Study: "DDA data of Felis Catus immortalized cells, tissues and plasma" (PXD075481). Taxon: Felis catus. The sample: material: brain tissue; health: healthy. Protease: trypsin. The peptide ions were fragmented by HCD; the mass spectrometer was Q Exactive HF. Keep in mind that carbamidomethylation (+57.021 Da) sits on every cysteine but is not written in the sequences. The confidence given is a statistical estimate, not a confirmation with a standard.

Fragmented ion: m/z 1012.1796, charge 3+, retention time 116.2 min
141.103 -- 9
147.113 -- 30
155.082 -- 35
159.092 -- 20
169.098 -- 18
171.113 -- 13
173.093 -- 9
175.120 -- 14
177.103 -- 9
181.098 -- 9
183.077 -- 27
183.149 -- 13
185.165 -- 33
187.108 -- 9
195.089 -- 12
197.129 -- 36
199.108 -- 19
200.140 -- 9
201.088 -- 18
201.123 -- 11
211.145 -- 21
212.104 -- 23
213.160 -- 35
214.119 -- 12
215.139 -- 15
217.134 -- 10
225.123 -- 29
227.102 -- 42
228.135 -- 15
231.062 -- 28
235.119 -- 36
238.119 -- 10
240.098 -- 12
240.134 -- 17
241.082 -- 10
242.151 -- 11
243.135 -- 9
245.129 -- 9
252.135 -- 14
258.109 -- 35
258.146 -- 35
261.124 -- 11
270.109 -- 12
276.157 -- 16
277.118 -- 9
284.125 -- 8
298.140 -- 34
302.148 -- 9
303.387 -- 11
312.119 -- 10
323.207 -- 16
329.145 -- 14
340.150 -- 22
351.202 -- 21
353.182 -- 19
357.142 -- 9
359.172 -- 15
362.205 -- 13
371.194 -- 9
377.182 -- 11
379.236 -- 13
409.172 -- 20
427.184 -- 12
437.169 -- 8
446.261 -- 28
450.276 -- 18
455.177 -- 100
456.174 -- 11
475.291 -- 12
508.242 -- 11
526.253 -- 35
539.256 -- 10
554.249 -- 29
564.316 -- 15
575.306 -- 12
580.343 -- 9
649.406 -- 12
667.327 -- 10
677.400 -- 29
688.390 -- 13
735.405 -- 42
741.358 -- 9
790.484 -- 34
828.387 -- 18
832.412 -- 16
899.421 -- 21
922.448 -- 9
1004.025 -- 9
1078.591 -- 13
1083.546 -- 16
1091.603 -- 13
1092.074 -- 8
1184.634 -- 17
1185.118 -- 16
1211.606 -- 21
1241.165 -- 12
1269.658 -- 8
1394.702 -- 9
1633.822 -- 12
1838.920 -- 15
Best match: (-17.03)-QIDDVLSVASVRPAVLQVECHPYLSQK
Confidence in the match: good
Mods: cyclisation to pyroglutamate on the N-terminus
Elemental formula: C134H216N36O42S
Monoisotopic mass: 3033.5594 Da
Matched intensity: 27%
Cleavages seen: 9 of 26
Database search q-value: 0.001
Source protein: Aldo-keto reductase family 1 member A1 (AKR1A1, A0ABI8A098)
Position in protein: 174-200
Neutral mass: 3033.517 Da
Order taken from the database: Q1-I2, S7-H21, P22-Y23, S25-Q26
Fragment ions:
ion	m/z
b(4)	455.18
y(6)	735.41
a(2)	197.13
a(5)	526.25
y(2)-NH3	258.15
y(1)	147.11
b(2)	225.12
b(5)	554.25
b(3)	340.15
y(21)++	1184.63
y(3)	362.21
a(4)	427.18
y(22)++	1241.17
y(4)	475.29
y(8)-NH3++	508.24
b(6)	667.33
y(17)-NH3++	1004.03
y(3)-NH3++	173.09
b(4)-H2O	437.17